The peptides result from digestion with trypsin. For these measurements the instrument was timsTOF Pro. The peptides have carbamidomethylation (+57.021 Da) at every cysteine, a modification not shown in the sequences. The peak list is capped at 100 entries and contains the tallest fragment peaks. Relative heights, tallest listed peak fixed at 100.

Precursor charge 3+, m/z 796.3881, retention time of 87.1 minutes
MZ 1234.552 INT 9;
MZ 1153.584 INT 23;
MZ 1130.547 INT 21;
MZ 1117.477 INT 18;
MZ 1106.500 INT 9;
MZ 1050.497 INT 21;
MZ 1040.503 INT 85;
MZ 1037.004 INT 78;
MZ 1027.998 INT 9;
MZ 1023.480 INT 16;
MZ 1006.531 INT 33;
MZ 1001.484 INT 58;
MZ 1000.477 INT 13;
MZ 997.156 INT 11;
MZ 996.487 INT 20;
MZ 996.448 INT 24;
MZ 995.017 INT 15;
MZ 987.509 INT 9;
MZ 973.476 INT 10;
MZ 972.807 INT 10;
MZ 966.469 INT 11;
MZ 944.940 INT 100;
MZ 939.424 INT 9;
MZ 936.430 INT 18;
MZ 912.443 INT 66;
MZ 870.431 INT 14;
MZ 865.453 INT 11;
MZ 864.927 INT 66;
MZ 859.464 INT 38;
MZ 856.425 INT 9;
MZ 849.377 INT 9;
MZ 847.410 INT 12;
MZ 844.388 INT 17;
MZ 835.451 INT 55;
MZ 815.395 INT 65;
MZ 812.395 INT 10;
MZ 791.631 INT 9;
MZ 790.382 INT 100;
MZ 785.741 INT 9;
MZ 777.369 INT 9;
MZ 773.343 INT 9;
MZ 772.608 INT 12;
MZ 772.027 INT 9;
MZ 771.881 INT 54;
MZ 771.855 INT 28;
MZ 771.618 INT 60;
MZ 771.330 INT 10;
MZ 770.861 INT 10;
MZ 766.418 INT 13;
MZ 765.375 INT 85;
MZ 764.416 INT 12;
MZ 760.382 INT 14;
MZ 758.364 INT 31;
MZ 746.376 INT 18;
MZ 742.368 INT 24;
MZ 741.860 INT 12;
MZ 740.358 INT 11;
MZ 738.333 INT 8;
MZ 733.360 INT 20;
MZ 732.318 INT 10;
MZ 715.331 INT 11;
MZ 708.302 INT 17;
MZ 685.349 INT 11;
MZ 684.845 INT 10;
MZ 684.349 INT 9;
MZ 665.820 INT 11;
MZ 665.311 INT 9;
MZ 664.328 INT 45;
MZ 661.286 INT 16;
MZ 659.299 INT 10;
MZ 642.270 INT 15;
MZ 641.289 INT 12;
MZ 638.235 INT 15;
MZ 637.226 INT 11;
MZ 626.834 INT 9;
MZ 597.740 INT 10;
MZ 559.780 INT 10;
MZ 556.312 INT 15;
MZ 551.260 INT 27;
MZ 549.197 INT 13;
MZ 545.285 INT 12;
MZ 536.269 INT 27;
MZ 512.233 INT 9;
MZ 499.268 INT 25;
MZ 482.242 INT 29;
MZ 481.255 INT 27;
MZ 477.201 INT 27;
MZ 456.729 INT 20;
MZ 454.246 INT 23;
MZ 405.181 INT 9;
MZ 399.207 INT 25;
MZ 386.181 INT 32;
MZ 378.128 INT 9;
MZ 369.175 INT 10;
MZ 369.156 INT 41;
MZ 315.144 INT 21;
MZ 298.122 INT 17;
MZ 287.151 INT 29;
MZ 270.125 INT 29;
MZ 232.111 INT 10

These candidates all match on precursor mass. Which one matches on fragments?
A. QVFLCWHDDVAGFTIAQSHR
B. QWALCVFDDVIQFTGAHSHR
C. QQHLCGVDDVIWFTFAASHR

The answer is B. Match counts for b and y ions: 3 for A, 22 for B and 1 for C.

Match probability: 99%
Fragment ions:
- y3, 399.21
- y4, 536.27
- y6, 664.33
- y7, 765.38
- y8, 912.44
- y8++, 456.73
- y9, 1040.50
- y10, 1153.58
- y11++, 626.83
- y12++, 684.35
- y13++, 741.86
- y14++, 815.40
- y15++, 864.93
- y16++, 944.94
- y17++, 1001.48
- y18++, 1037.00
- b2, 315.14
- b3, 386.18
- b4, 499.27
- b5, 659.30
- b6, 758.36
- b10, 1234.55
- y9-NH3, 1023.48
- y9-NH3++, 512.23
- y15-NH3++, 856.43
- y16-NH3++, 936.43
- y18-H2O++, 1028.00
- b2-NH3, 298.12
- b3-NH3, 369.16
- b4-H2O, 481.26
- b4-NH3, 482.24
- b5-H2O, 641.29
- b5-NH3, 642.27
- b6-H2O, 740.36
- b9-H2O, 1117.48
- a2, 287.15
- precursor-H2O+++, 790.38
- internal-FDD, 378.13
- internal-VFDD, 477.20
- y12++ isotope, 684.85
- y12++ 2nd isotope, 685.35